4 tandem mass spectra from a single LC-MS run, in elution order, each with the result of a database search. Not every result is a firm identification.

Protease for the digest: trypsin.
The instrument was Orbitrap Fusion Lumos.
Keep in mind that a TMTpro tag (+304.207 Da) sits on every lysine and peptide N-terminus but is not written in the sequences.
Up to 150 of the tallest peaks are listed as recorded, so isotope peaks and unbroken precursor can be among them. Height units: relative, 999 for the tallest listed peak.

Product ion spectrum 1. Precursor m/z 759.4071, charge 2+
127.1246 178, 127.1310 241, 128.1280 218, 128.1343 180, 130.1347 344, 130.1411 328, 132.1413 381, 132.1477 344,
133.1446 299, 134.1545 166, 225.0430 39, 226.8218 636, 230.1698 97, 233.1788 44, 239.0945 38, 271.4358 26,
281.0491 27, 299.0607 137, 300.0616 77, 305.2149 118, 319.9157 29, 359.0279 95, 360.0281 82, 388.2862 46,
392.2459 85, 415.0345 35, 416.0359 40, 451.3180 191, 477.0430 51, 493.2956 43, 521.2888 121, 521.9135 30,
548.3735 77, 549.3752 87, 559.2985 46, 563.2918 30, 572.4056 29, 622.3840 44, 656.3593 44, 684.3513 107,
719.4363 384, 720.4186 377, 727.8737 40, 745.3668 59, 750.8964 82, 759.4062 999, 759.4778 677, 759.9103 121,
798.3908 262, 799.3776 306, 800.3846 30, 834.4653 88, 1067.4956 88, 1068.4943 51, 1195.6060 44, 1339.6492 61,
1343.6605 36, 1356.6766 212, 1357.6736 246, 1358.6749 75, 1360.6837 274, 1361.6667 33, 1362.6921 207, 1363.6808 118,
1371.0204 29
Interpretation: SEYN(deam)PGNK
Confidence in the match: fairly high
Matched peaks: 759.4062 [precursor++] | 719.4363 [y4] | 132.1413 [reporter] | 130.1347 [reporter] | 132.1477 [reporter] | 130.1411 [reporter] | 799.3776 [b4] | 133.1446 [reporter] | 127.1310 [reporter] | 128.1280 [reporter] | 451.3180 [y1] | 128.1343 [reporter] | 127.1246 [reporter] | 134.1545 [reporter] | 521.2888 [b2] | 759.9103 [precursor++ M+1] | 305.2149 [tag ion] | 684.3513 [b3] | 834.4653 [y5] | 1067.4956 [b7] | 392.2459 [b1] | 750.8964 [precursor-NH3++] | 1068.4943 [b7 M+1] | 656.3593 [a3] | 622.3840 [y3] | 493.2956 [a2] | 800.3846 [b4 M+1]

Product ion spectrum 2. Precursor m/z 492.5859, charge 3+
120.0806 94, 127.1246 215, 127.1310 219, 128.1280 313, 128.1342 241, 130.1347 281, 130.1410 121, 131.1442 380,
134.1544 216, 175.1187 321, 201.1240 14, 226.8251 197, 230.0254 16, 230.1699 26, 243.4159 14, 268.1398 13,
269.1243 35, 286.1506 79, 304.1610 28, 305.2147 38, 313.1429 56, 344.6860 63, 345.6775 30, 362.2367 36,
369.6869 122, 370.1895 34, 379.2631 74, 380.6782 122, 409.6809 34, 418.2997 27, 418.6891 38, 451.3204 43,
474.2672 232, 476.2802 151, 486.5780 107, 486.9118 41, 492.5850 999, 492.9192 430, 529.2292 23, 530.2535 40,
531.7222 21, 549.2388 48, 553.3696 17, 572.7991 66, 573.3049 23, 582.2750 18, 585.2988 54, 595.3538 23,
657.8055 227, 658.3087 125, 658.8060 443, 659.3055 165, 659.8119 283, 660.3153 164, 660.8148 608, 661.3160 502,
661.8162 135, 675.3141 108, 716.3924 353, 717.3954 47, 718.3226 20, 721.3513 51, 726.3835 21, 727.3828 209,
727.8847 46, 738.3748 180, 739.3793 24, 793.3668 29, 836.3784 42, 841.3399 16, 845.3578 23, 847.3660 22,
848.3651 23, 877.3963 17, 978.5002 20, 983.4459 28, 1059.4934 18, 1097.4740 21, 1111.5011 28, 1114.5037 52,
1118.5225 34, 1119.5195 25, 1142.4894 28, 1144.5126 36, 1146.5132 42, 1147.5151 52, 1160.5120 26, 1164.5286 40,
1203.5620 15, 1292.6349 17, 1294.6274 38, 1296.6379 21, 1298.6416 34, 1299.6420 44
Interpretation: GNFDLEGLER with a sodium ion in place of a proton (+21.982 Da) (unlocalised)
Confidence in the match: fairly high
Matched peaks: 492.5850 [precursor+++] | 492.9192 [precursor+++ M+1] | 131.1442 [reporter] | 175.1187 [y1] | 128.1280 [reporter] | 130.1347 [reporter] | 128.1342 [reporter] | 474.2672 [y4] | 127.1310 [reporter] | 134.1544 [reporter] | 127.1246 [reporter] | 738.3748 [b4] | 476.2802 [b2] | 369.6869 [y6++] | 130.1410 [reporter] | 486.5780 [precursor-H2O+++] | 120.0806 [Imm-F] | 286.1506 [y2-H2O] | 313.1429 [y5++] | 1114.5037 [y9] | 721.3513 [b4-NH3] | 549.2388 [y9-NH3++] | 836.3784 [y7-NH3] | 486.9118 [precursor-H2O+++ M+1] | 305.2147 [tag ion] | 418.6891 [y7-NH3++] | 362.2367 [b1] | 370.1895 [y6++ M+1] | 304.1610 [y2] | 983.4459 [y8-NH3] | 739.3793 [b4 M+1] | 595.3538 [a3] | 1097.4740 [y9-NH3] | 1059.4934 [b7]

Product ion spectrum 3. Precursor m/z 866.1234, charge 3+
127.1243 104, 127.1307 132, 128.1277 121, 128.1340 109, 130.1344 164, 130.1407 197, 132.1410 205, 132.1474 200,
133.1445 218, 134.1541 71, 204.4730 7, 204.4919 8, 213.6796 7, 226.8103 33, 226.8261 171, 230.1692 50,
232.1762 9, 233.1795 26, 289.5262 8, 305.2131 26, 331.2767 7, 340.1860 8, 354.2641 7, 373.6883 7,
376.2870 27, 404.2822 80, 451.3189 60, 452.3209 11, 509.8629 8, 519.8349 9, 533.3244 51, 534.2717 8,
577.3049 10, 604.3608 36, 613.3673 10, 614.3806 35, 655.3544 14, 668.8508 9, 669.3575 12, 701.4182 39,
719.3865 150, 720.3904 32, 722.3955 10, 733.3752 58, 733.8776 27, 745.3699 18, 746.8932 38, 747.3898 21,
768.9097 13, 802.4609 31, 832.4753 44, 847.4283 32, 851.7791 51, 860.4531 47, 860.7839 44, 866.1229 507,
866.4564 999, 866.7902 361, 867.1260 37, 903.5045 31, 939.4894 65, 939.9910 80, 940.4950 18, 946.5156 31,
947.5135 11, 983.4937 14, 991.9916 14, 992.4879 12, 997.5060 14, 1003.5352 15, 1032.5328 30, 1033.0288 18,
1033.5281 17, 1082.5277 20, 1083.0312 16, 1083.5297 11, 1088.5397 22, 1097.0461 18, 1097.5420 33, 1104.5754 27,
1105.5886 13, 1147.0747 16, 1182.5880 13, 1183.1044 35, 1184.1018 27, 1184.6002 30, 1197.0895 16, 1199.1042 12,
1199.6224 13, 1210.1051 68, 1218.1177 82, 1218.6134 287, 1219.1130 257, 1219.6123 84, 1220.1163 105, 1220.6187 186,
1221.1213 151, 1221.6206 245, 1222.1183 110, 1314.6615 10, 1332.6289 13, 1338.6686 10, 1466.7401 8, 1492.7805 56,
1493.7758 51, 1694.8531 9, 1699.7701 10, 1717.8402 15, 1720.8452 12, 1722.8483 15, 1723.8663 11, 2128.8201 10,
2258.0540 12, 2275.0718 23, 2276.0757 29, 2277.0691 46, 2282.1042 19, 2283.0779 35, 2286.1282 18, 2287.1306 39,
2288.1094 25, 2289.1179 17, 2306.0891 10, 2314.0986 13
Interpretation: VEADLNGTPIEVETTSYK plus a sodium ion in place of a proton (+21.982 Da), site not determined
Confidence in the match: fairly high
Matched peaks: 866.4564 [precursor+++ M+1] | 866.1229 [precursor+++] | 866.7902 [precursor+++ M+2] | 133.1445 [reporter] | 132.1410 [reporter] | 132.1474 [reporter] | 130.1407 [reporter] | 130.1344 [reporter] | 719.3865 [b4] | 127.1307 [reporter] | 128.1277 [reporter] | 128.1340 [reporter] | 127.1243 [reporter] | 404.2822 [b1] | 939.9910 [y14++ M+1] | 134.1541 [reporter] | 939.4894 [y14++] | 451.3189 [y1] | 1492.7805 [y10] | 533.3244 [b2] | 1493.7758 [y10 M+1] | 860.4531 [precursor-NH3+++] | 832.4753 [b5] | 860.7839 [precursor-NH3+++ M+1] | 701.4182 [y3] | 746.8932 [y10++] | 867.1260 [precursor+++ M+3] | 604.3608 [b3] | 614.3806 [y2] | 1097.5420 [y17++ M+1] | 720.3904 [b4 M+1] | 802.4609 [y4] | 903.5045 [y5] | 946.5156 [b6] | 376.2870 [a1] | 1104.5754 [b8] | 305.2131 [tag ion] | 1088.5397 [y17-NH3++] | 747.3898 [y10++ M+1] | 940.4950 [y14++ M+2] | 1097.0461 [y17++] | 1003.5352 [b7] | 1105.5886 [b8 M+1] | 947.5135 [b6 M+1] | 452.3209 [y1 M+1]

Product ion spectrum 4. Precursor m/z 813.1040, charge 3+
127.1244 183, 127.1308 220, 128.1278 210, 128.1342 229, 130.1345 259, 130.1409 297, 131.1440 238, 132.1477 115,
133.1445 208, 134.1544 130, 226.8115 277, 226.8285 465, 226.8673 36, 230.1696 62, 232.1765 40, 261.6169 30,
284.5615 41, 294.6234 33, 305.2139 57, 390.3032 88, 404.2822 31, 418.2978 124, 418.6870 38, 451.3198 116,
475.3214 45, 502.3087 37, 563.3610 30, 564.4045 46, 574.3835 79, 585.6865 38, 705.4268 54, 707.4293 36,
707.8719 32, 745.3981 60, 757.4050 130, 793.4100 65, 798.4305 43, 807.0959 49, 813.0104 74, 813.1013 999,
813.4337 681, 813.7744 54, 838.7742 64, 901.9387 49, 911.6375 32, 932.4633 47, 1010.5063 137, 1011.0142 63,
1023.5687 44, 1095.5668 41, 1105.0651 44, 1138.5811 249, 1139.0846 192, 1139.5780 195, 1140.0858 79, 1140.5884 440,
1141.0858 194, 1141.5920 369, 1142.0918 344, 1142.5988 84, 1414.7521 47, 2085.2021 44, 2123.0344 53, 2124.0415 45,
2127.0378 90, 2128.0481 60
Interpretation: IGVMFGNPETTTGGNALK and a sodium ion in place of a proton (+21.982 Da), position not fixed by the fragments
Confidence in the match: low
Matched peaks: 813.1013 [precursor+++] | 813.4337 [precursor+++ M+1] | 130.1409 [reporter] | 130.1345 [reporter] | 131.1440 [reporter] | 128.1342 [reporter] | 127.1308 [reporter] | 128.1278 [reporter] | 133.1445 [reporter] | 127.1244 [reporter] | 1010.5063 [y17++] | 134.1544 [reporter] | 418.2978 [b1] | 451.3198 [y1] | 132.1477 [reporter] | 390.3032 [a1] | 574.3835 [b3] | 793.4100 [y13++] | 1011.0142 [y17++ M+1] | 305.2139 [tag ion] | 813.7744 [precursor+++ M+2] | 705.4268 [b4] | 807.0959 [precursor-H2O+++] | 932.4633 [y15++] | 1414.7521 [y11] | 564.4045 [y2] | 475.3214 [b2] | 1023.5687 [b7] | 707.8719 [y11++]